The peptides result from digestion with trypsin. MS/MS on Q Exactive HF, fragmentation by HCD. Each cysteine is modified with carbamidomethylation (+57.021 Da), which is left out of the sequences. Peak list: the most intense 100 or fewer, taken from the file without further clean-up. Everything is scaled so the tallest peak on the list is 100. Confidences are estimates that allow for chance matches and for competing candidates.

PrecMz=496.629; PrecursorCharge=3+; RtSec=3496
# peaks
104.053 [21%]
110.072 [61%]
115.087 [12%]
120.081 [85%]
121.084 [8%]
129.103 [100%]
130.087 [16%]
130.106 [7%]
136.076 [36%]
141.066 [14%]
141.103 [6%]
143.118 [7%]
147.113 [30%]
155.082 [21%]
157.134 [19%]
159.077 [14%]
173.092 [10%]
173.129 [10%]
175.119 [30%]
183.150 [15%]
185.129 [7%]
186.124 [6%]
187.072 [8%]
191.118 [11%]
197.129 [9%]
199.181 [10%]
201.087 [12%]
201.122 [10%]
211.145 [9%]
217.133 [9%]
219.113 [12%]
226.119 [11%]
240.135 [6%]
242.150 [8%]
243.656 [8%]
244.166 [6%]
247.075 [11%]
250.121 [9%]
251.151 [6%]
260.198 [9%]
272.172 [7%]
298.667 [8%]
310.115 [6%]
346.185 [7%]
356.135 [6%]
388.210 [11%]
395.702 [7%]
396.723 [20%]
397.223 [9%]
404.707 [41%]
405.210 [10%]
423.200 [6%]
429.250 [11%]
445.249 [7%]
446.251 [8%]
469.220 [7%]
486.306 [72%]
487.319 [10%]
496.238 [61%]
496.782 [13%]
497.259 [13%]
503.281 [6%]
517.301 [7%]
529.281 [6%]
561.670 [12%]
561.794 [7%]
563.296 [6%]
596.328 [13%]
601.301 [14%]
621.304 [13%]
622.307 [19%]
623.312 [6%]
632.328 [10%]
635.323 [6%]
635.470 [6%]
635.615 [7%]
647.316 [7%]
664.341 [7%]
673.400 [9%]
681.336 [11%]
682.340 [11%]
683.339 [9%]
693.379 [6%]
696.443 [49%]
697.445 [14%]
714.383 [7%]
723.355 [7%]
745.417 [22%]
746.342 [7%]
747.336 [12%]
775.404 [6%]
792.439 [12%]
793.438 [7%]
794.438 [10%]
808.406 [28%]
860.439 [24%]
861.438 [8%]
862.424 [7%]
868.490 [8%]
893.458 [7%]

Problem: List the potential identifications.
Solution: KQILHGDPLPLTR - very high

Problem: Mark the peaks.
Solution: 175.12: y1, 486.31: y4, 243.66: y4++, 696.44: y6, 868.49: y8, 503.28: y9++, 792.44: b7, 396.72: b7++, 445.25: b8++, 186.12: y3-H2O++, 794.44: y7-NH3, 240.14: b2-NH3, 120.08: b2-H2O++, 388.21: b7-NH3++, 310.12: int. HGD, 423.20: int. LHGD, 110.07: immonium H, 397.22: b7++ isotope, 697.45: y6 isotope, 793.44: b7 isotope

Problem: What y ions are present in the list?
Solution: y1, y4, y6, y8 and y9.

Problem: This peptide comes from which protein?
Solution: WD repeat and HMG-box DNA-binding protein 1 (WDHD1, O75717), residues 611 to 623.